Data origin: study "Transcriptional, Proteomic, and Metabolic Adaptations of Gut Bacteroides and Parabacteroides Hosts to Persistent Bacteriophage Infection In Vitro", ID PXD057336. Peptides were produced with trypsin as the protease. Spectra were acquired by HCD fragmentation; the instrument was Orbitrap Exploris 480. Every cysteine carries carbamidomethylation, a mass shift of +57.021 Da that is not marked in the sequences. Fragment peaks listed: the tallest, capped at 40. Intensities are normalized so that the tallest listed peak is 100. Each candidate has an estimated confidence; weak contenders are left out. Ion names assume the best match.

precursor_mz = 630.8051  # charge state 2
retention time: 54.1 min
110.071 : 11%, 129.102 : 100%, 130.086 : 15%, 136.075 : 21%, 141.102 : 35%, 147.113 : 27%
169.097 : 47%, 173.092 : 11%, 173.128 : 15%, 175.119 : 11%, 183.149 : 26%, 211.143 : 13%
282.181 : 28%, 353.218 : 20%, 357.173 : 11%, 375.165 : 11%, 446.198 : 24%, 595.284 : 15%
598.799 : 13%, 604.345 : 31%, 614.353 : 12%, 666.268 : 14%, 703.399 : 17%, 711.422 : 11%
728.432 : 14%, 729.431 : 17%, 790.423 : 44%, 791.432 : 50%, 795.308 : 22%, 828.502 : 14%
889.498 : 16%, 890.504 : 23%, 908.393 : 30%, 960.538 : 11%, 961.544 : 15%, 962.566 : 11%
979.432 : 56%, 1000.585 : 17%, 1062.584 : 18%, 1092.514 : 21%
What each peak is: y1 +K 147.113; y5 666.268; y6 +E 795.308; y7 +L 908.393; y8 +A 979.432; y9 +I 1092.514; y10++ +P 595.284; b2 +AP 169.097; b3 +I 282.181; b4 +A 353.218; y1-H2O 129.102; y1-NH3 130.086; a2 141.102
Ranking:
#1 APIALENMNCK	secure, 99%
Molecular formula: C52H89N15O17S2 | Calculated monoisotopic mass: 1259.6002 Da | Error: -3.6 ppm | Matched intensity: 47% | Backbone bonds with an ion: 7 of 10 | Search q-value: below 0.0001 | Neutral mass: 1259.596 Da | Order not fixed by the main ion series: N7-C10
Likely co-fragmented peptide: KLGSVVGSVTAVSGEKLEK/3 at m/z 630.03, with y6 703.399; b8 728.432; y7 790.423; y8 889.498; y9 960.538